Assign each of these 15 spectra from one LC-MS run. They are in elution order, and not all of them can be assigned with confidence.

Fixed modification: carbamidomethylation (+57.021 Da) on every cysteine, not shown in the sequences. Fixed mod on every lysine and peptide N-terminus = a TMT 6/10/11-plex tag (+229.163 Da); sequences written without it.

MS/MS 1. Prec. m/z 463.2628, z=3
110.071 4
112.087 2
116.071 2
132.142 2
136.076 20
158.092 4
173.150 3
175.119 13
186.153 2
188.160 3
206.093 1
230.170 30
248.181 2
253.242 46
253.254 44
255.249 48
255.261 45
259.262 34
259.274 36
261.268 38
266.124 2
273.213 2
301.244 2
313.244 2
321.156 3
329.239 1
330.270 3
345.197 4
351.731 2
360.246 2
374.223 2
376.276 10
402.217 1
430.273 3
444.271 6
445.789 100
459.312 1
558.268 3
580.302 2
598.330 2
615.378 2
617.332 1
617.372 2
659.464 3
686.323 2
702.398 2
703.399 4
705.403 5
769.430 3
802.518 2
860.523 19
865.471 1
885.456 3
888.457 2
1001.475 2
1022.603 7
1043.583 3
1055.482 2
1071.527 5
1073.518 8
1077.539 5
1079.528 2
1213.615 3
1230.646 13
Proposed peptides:
1. DKQGYYR 90%
Theoretical neutral mass: 1386.7661 Da
Mass error: +0.3 ppm
Organism: Mytilus galloprovincialis
Order taken from the database: none
Explained peaks:
* 175.119 = y1
* 558.268 = y4
* 686.323 = y5
* 1043.583 = y6
* 345.197 = b1
* 351.731 = b2(2+)
* 444.271 = b4(2+)
* 158.092 = y1-NH3
* 321.156 = y2-NH3
* 598.330 = b6-H2O(2+)
* 802.518 = a3
* 112.087 = R-NH3 immonium
* 136.076 = Y immonium
* 230.170 = intact tag

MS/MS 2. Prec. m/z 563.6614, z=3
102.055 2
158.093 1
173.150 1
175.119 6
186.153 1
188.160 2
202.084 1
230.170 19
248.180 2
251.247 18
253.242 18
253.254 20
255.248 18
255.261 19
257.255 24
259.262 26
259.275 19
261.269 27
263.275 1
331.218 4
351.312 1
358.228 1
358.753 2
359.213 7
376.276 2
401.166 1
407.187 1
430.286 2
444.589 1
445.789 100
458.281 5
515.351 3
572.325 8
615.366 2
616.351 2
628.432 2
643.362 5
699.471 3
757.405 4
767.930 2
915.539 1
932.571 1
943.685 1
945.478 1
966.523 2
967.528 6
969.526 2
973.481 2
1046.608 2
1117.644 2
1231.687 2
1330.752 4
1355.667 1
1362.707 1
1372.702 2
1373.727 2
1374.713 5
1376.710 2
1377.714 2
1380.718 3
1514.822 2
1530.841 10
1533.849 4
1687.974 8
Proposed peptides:
1. EVNANSEALKR 90%
Theoretical neutral mass: 1687.9623 Da
Mass error: +0.1 ppm
Organism: Mytilus galloprovincialis
Order taken from the database: S6-E7, A8-K10
Explained peaks:
* 175.119 = y1
* 358.753 = y4(2+)
* 932.571 = y6
* 1046.608 = y7
* 1117.644 = y8
* 1231.687 = y9
* 616.351 = y9(2+)
* 1330.752 = y10
* 359.213 = b1
* 458.281 = b2
* 572.325 = b3
* 643.362 = b4
* 757.405 = b5
* 973.481 = b7
* 158.093 = y1-NH3
* 515.351 = y2-NH3
* 628.432 = y3-NH3
* 699.471 = y4-NH3
* 915.539 = y6-NH3
* 331.218 = a1
* 430.286 = a2
* 615.366 = a4
* 945.478 = a7
* 102.055 = E immonium
* 230.170 = intact tag

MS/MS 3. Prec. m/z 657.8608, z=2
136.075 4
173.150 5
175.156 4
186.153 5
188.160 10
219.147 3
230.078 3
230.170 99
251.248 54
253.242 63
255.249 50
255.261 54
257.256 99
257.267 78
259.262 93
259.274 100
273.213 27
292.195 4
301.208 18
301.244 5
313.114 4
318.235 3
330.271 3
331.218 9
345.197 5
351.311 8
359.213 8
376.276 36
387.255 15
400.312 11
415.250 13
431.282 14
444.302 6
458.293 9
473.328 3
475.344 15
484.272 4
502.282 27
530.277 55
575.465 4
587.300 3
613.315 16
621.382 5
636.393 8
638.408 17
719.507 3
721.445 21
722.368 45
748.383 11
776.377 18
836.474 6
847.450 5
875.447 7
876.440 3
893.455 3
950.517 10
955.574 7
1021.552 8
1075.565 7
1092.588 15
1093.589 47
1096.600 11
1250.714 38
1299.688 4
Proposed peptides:
1. ANDM(+15.99)YVK 98%
Theoretical neutral mass: 1313.7055 Da
Mass error: +1.2 ppm
Organism: Mytilus galloprovincialis
Order taken from the database: none
Explained peaks:
* 376.276 = y1
* 475.344 = y2
* 638.408 = y3
* 301.208 = b1
* 415.250 = b2
* 530.277 = b3
* 621.382 = y3-NH3
* 721.445 = y4-CH4SO
* 836.474 = y5-CH4SO
* 950.517 = y6-CH4SO
* 613.315 = b4-CH4SO
* 776.377 = b5-CH4SO
* 875.447 = b6-CH4SO
* 273.213 = a1
* 387.255 = a2
* 502.282 = a3
* 136.075 = Y immonium
* 230.170 = intact tag

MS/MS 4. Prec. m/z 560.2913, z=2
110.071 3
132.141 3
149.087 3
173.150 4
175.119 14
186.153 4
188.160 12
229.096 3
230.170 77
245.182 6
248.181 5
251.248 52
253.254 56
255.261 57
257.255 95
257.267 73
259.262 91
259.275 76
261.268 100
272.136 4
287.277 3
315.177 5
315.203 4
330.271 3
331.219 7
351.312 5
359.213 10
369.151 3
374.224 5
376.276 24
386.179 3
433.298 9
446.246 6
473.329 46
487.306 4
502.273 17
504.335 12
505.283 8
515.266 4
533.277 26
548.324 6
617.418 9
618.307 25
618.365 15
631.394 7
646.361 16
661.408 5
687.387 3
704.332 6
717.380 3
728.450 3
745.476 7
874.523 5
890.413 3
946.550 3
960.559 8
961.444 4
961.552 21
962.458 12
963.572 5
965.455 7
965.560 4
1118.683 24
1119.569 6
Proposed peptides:
1. WSDVNNR 90%
Theoretical neutral mass: 1118.5672 Da
Mass error: +0.8 ppm
Order taken from the database: S2-D3
Explained peaks:
* 175.119 = y1
* 502.273 = y4
* 704.332 = y6
* 618.307 = b3
* 717.380 = b4
* 272.136 = y2-NH3
* 386.179 = y3-NH3
* 1119.569 = precursor
* 230.170 = intact tag

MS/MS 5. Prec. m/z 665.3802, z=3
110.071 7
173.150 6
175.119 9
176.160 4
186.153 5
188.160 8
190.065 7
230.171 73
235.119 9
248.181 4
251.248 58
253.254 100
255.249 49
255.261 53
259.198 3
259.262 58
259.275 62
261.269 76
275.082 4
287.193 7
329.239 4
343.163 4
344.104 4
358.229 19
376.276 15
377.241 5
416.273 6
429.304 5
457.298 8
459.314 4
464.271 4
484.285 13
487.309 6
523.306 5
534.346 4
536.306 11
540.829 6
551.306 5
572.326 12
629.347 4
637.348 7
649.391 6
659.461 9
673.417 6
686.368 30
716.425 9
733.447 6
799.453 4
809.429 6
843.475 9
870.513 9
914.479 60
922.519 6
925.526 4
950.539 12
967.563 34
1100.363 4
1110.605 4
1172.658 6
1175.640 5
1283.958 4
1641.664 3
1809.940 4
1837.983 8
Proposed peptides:
1. GAVDGGLDIPHSNKR 99%
Theoretical neutral mass: 1993.1111 Da
Mass error: +3.9 ppm
Organism: Mytilus galloprovincialis
Order taken from the database: S12-K14
Explained peaks:
* 175.119 = y1
* 733.447 = y4
* 870.513 = y5
* 967.563 = y6
* 484.285 = y6(2+)
* 540.829 = y7(2+)
* 287.193 = b1
* 358.229 = b2
* 457.298 = b3
* 572.326 = b4
* 629.347 = b5
* 686.368 = b6
* 799.453 = b7
* 914.479 = b8
* 716.425 = y4-NH3
* 950.539 = y6-NH3
* 259.198 = a1
* 429.304 = a3
* 343.163 = int. AVDG
* 110.071 = H immonium
* 230.171 = intact tag

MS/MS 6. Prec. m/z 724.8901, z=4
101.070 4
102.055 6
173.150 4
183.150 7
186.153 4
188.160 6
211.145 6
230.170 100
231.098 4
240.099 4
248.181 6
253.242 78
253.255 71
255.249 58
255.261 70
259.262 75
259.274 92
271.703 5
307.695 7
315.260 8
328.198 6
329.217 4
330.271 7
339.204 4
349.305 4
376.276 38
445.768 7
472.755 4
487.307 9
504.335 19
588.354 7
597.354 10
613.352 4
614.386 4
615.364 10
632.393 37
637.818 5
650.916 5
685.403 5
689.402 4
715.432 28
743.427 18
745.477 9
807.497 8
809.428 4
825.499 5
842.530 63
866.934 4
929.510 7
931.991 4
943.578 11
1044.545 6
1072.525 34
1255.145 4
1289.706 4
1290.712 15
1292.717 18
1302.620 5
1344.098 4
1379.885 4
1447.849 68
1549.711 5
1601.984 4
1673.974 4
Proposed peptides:
1. IRDEMM(+15.99)DTETEKTPLQQK 60%
2. IRDEM(+15.99)MDTETEKTPLQQK 40%
These differ only in where the modification sits.
Organism: Mytilus galloprovincialis
Explained peaks (top candidate):
* 376.276 = y1
* 504.335 = y2
* 632.393 = y3
* 745.477 = y4
* 842.530 = y5
* 943.578 = y6
* 650.916 = y7(2+)
* 614.386 = b3
* 307.695 = b3(2+)
* 743.427 = b4
* 487.307 = y2-NH3
* 615.364 = y3-NH3
* 825.499 = y5-NH3
* 597.354 = b3-NH3
* 1072.525 = b7-CH4SO
* 1302.620 = b9-CH4SO
* 315.260 = a1
* 715.432 = a4
* 339.204 = int. PLQ
* 588.354 = int. TEK
* 689.402 = int. TEKT
* 101.070 = Q immonium
* 102.055 = E immonium
* 230.170 = intact tag

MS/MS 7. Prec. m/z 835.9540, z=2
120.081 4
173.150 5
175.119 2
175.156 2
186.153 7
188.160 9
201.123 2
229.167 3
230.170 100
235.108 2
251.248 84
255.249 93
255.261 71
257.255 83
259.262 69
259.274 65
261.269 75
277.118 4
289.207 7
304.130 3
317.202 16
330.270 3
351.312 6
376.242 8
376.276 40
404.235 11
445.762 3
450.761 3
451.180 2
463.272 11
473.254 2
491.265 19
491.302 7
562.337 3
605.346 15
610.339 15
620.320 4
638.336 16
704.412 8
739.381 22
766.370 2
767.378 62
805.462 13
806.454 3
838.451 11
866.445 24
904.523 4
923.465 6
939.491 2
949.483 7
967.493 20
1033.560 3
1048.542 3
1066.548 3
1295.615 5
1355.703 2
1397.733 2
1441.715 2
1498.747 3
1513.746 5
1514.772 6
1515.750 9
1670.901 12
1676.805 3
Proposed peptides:
1. SSSFEVTVNDK 99%
Theoretical neutral mass: 1669.8929 Da
Mass error: +0.4 ppm
Organism: Mytilus galloprovincialis
Order taken from the database: none
Explained peaks:
* 376.276 = y1
* 491.302 = y2
* 605.346 = y3
* 704.412 = y4
* 805.462 = y5
* 904.523 = y6
* 1033.560 = y7
* 317.202 = b1
* 404.235 = b2
* 491.265 = b3
* 638.336 = b4
* 767.378 = b5
* 866.445 = b6
* 967.493 = b7
* 1295.615 = b10
* 473.254 = b3-H2O
* 620.320 = b4-H2O
* 949.483 = b7-H2O
* 1048.542 = b8-H2O
* 289.207 = a1
* 376.242 = a2
* 463.272 = a3
* 610.339 = a4
* 739.381 = a5
* 838.451 = a6
* 1670.901 = precursor
* 451.180 = int. SSFE
* 120.081 = F immonium
* 230.170 = intact tag

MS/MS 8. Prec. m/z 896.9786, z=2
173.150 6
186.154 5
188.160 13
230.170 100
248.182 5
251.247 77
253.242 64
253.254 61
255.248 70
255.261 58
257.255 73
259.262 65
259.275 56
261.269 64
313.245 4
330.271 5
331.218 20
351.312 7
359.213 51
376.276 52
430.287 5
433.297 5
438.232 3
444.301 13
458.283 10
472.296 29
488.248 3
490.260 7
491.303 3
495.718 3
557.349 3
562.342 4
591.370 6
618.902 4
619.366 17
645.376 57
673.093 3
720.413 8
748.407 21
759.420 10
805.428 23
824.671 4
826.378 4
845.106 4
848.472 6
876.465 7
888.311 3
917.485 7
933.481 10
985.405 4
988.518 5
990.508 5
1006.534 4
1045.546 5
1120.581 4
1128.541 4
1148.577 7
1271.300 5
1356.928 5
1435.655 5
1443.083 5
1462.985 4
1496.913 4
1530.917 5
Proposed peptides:
1. ELFEGAGTNPGDK 99%
Theoretical neutral mass: 1791.9409 Da
Mass error: +1.0 ppm
Organism: Mytilus galloprovincialis
Order taken from the database: P10-G11
Explained peaks:
* 376.276 = y1
* 491.303 = y2
* 645.376 = y4
* 759.420 = y5
* 917.485 = y7
* 988.518 = y8
* 1045.546 = y9
* 359.213 = b1
* 472.296 = b2
* 619.366 = b3
* 748.407 = b4
* 805.428 = b5
* 876.465 = b6
* 933.481 = b7
* 1148.577 = b9
* 331.218 = a1
* 444.301 = a2
* 591.370 = a3
* 720.413 = a4
* 848.472 = a6
* 1120.581 = a9
* 230.170 = intact tag

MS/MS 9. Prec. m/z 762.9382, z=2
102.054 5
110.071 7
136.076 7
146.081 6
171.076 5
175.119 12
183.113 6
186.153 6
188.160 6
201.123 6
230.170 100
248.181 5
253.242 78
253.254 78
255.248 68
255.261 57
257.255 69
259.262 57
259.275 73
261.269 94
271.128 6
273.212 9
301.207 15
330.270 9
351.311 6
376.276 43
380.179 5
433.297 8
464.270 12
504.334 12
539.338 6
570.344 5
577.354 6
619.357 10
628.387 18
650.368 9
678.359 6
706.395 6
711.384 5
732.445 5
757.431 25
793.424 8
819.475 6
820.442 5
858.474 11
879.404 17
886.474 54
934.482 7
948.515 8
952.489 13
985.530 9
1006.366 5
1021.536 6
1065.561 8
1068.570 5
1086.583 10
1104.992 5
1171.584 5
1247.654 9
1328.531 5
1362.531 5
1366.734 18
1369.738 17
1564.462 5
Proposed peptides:
1. AYIESIDAGK 90%
Theoretical neutral mass: 1523.8601 Da
Mass error: +1.1 ppm
Organism: Mytilus galloprovincialis
Order taken from the database: none
Explained peaks:
* 376.276 = y1
* 433.297 = y2
* 504.334 = y3
* 619.357 = y4
* 732.445 = y5
* 819.475 = y6
* 948.515 = y7
* 301.207 = b1
* 464.270 = b2
* 577.354 = b3
* 706.395 = b4
* 793.424 = b5
* 1021.536 = b7
* 273.212 = a1
* 102.054 = E immonium
* 136.076 = Y immonium
* 230.170 = intact tag

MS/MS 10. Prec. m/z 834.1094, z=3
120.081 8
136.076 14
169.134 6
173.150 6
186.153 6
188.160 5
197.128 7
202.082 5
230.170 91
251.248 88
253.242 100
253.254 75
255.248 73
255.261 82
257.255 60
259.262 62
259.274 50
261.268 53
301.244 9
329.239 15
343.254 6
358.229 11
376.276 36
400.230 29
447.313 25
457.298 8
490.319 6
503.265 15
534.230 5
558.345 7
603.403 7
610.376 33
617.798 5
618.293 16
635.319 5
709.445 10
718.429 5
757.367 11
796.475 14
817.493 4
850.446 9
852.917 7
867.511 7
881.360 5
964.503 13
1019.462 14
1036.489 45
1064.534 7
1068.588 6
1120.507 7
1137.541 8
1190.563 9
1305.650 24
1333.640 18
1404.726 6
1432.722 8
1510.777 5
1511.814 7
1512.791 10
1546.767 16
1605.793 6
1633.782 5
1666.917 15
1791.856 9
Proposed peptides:
1. GTDDRFDTPVVNSASVYAK 99%
Theoretical neutral mass: 2499.3011 Da
Mass error: +2.1 ppm
Organism: Mytilus galloprovincialis
Order taken from the database: G1-D3, R5-D7
Explained peaks:
* 376.276 = y1
* 447.313 = y2
* 610.376 = y3
* 709.445 = y4
* 796.475 = y5
* 867.511 = y6
* 1068.588 = y8
* 503.265 = b3
* 618.293 = b4
* 1036.489 = b7
* 1137.541 = b8
* 617.798 = b9(2+)
* 1432.722 = b11
* 1546.767 = b12
* 1633.782 = b13
* 852.917 = b14(2+)
* 1791.856 = b15
* 757.367 = b5-NH3
* 1019.462 = b7-NH3
* 1120.507 = b8-NH3
* 1404.726 = a11
* 534.230 = int. DDRF
* 120.081 = F immonium
* 136.076 = Y immonium
* 230.170 = intact tag
Likely interfering peptide: VQTYEVDLNK, charge 2, m/z 833.98; its peaks: b2 457.298, y2 490.319, b3 558.345, y3 603.403, y4 718.429, y5 817.493, b5 850.446

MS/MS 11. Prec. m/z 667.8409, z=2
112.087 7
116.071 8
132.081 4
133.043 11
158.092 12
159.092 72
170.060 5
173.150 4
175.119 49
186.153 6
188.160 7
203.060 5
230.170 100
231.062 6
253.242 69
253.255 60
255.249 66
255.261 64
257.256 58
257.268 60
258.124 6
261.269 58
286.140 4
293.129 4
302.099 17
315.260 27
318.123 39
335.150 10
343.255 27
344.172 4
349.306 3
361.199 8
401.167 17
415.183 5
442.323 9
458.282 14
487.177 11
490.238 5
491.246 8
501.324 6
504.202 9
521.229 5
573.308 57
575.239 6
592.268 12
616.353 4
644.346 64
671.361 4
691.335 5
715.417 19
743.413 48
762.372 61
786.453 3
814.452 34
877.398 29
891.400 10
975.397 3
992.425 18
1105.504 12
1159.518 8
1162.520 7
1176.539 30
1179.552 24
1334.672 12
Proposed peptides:
1. IDDAVAWCR 99%
Theoretical neutral mass: 1333.6652 Da
Mass error: +1.6 ppm
Organism: Mytilus galloprovincialis
Order taken from the database: none
Explained peaks:
* 175.119 = y1
* 335.150 = y2
* 521.229 = y3
* 592.268 = y4
* 691.335 = y5
* 762.372 = y6
* 877.398 = y7
* 992.425 = y8
* 343.255 = b1
* 458.282 = b2
* 573.308 = b3
* 644.346 = b4
* 743.413 = b5
* 814.452 = b6
* 158.092 = y1-NH3
* 318.123 = y2-NH3
* 504.202 = y3-NH3
* 575.239 = y4-NH3
* 975.397 = y8-NH3
* 315.260 = a1
* 616.353 = a4
* 715.417 = a5
* 786.453 = a6
* 1334.672 = precursor
* 231.062 = int. DD
* 258.124 = int. AW
* 286.140 = int. DAV
* 302.099 = int. DDA
* 401.167 = int. DDAV
* 112.087 = R-NH3 immonium
* 133.043 = C(cam) immonium
* 159.092 = W immonium
* 230.170 = intact tag

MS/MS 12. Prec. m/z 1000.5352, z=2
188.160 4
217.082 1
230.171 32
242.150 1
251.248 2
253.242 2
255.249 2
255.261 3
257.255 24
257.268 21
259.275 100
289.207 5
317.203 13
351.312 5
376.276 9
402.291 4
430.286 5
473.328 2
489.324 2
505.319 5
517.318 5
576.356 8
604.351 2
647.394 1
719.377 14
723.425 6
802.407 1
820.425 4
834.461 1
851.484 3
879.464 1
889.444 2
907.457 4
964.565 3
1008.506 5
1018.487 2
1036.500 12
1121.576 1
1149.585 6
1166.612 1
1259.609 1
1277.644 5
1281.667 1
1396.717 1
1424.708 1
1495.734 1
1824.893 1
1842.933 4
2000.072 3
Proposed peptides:
1. SLSSDTSELQFAEK 99%
Theoretical neutral mass: 1999.0515 Da
Mass error: +2.1 ppm
Organism: Mytilus galloprovincialis
Order taken from the database: none
Explained peaks:
* 376.276 = y1
* 505.319 = y2
* 576.356 = y3
* 723.425 = y4
* 851.484 = y5
* 964.565 = y6
* 1396.717 = y10
* 317.203 = b1
* 430.286 = b2
* 517.318 = b3
* 604.351 = b4
* 719.377 = b5
* 820.425 = b6
* 907.457 = b7
* 1036.500 = b8
* 1149.585 = b9
* 1277.644 = b10
* 1424.708 = b11
* 834.461 = y5-NH3
* 802.407 = b6-H2O
* 889.444 = b7-H2O
* 1018.487 = b8-H2O
* 289.207 = a1
* 402.291 = a2
* 489.324 = a3
* 879.464 = a7
* 1008.506 = a8
* 2000.072 = precursor
* 230.171 = intact tag

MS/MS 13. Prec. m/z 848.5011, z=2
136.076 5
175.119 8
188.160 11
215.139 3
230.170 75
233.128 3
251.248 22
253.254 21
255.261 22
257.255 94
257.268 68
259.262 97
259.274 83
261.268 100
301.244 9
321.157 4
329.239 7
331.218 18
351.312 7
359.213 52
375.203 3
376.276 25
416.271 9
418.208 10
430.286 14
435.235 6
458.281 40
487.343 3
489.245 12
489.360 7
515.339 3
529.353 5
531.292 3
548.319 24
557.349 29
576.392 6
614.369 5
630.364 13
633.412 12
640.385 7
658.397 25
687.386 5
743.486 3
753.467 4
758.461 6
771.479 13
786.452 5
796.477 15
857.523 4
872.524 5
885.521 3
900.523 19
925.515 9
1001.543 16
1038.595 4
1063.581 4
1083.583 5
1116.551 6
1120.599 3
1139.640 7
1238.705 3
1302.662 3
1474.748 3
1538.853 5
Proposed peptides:
1. EVVTLEYGSIK 99%
Theoretical neutral mass: 1694.9860 Da
Mass error: +1.0 ppm
Organism: Mytilus galloprovincialis
Order taken from the database: none
Explained peaks:
* 376.276 = y1
* 489.360 = y2
* 576.392 = y3
* 633.412 = y4
* 796.477 = y5
* 925.515 = y6
* 1038.595 = y7
* 1139.640 = y8
* 1238.705 = y9
* 359.213 = b1
* 458.281 = b2
* 557.349 = b3
* 658.397 = b4
* 771.479 = b5
* 900.523 = b6
* 1063.581 = b7
* 1120.599 = b8
* 640.385 = b4-H2O
* 753.467 = b5-H2O
* 331.218 = a1
* 430.286 = a2
* 529.353 = a3
* 743.486 = a5
* 872.524 = a6
* 136.076 = Y immonium
* 230.170 = intact tag

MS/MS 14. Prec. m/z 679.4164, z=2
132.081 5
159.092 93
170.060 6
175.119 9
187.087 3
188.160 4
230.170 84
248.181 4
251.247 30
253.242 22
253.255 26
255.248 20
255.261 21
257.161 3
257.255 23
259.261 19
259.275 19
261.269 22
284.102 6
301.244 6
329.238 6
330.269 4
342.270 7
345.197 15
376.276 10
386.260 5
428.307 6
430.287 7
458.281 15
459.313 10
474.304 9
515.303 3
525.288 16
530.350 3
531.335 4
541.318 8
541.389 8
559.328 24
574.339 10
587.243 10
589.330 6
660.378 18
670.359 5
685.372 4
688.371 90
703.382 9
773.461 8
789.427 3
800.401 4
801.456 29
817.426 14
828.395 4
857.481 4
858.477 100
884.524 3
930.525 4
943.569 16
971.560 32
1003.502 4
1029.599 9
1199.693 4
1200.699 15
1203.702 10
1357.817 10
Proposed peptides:
1. VVLIDDSIVR 90%
Theoretical neutral mass: 1356.8180 Da
Mass error: +0.2 ppm
Organism: Mytilus galloprovincialis
Order taken from the database: I4-D5, I8-V9
Explained peaks:
* 175.119 = y1
* 474.304 = y4
* 589.330 = y5
* 930.525 = y8
* 1029.599 = y9
* 515.303 = y9(2+)
* 329.238 = b1
* 428.307 = b2
* 541.389 = b3
* 884.524 = b6
* 971.560 = b7
* 257.161 = y2-NH3
* 301.244 = a1
* 943.569 = a7
* 1357.817 = precursor
* 230.170 = intact tag

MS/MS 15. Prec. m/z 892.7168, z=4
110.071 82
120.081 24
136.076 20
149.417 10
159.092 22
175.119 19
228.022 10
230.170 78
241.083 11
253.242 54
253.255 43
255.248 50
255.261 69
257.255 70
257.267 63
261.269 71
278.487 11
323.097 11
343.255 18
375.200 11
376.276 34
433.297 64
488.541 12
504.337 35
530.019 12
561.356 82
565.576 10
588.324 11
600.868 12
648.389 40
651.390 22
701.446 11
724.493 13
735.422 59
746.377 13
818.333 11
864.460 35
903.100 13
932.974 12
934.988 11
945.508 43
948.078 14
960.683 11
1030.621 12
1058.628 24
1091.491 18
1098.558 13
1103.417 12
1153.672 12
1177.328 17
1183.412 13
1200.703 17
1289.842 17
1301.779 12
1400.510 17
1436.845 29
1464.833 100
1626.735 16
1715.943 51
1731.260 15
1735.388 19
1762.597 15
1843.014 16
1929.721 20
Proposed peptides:
1. LEKEIETYHNLLEGGQEDFESSGAGK 99%
Theoretical neutral mass: 3566.8349 Da
Mass error: +0.9 ppm
Organism: Homo sapiens
Order taken from the database: E2-E6, H9-N10, E13-F19
Explained peaks:
* 376.276 = y1
* 433.297 = y2
* 504.337 = y3
* 561.356 = y4
* 648.389 = y5
* 735.422 = y6
* 864.460 = y7
* 1626.735 = y14
* 343.255 = b1
* 600.868 = b6(2+)
* 1301.779 = b7
* 651.390 = b7(2+)
* 1464.833 = b8
* 1715.943 = b10
* 1436.845 = a8
* 110.071 = H immonium
* 120.081 = F immonium
* 136.076 = Y immonium
* 230.170 = intact tag

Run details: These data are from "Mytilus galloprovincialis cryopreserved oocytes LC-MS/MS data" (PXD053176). Material from Mytilus galloprovincialis was analysed. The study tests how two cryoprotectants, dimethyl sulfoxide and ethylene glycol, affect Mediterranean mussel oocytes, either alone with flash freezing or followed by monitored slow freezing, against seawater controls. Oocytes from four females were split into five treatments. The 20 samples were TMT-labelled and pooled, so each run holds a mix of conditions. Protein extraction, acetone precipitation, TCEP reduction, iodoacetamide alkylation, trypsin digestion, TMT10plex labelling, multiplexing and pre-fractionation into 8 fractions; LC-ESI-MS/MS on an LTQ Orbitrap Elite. The sample: material: oocytes; multiplexed conditions: seawater control, DMSO 1.5 M, ethylene glycol 1.5 M, each cryoprotectant with flash freezing or monitored slow freezing; fraction: 4. Proteins were proteolysed with trypsin. The data come from LTQ Orbitrap Elite.